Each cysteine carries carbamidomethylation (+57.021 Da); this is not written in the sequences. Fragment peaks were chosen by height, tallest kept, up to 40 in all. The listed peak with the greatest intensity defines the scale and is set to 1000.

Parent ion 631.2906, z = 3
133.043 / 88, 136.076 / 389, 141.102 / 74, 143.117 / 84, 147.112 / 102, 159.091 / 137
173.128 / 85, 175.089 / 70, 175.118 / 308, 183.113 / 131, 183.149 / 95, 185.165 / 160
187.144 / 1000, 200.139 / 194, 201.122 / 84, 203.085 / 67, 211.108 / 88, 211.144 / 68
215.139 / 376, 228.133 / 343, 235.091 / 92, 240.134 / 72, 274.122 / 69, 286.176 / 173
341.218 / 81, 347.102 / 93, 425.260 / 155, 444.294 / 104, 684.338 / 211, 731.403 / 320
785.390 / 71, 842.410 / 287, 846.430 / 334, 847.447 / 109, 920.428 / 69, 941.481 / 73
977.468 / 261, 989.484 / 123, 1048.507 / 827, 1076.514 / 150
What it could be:
  INLCGEESFGTGSDHIR (99%)
PTMs: only the fixed ones
Formula: C78H122N24O29S
Calculated mass: 1890.8530 Da
Share of listed intensity explained: 29%
Observed mass: 1890.850 Da
Order not shown by the fragments: I1-N2, C4-E7, G12-D14, H15-I16
Interpreted peaks: 228.133 b2 | 175.118 y1 | 842.410 y8 | 684.338 y6 | 200.139 a2 | 425.260 y3 | 1076.514 y10 | 989.484 y9 | 347.102 int(CGE) | 133.043 Imm-C(cam) | 211.108 b2-NH3 | 341.218 b3 | 785.390 y7

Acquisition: The sample originates from Elysia crispata. The sample: material: mucus; time: adult. Digest: trypsin. Fragment spectra were generated by HCD and measured on Q Exactive.